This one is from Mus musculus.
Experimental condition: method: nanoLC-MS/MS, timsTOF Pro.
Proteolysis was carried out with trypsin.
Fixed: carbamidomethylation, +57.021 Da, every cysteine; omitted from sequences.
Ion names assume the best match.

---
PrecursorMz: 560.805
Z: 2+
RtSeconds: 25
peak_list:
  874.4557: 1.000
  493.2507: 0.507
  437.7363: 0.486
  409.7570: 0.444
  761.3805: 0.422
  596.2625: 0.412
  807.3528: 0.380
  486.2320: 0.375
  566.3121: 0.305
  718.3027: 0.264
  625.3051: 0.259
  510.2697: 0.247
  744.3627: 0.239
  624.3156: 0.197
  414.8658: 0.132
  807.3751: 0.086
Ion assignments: y7 = 874.4557 | y4-NH3 = 493.2507 | y7^2 = 437.7363 | y6 = 761.3805 | y4 = 510.2697 | y6-NH3 = 744.3627 | y5 = 624.3156
Match: VFIHNPHTR
Confidence: confident
Also possible: none
Molecular formula: C51H77N17O12; From protein: BBSome complex member BBS2 (Bbs2, Q9CWF6); Position in protein: 40-48; Organism: Mus musculus; Residues whose order the peaks leave open: V1-F2, P6-R9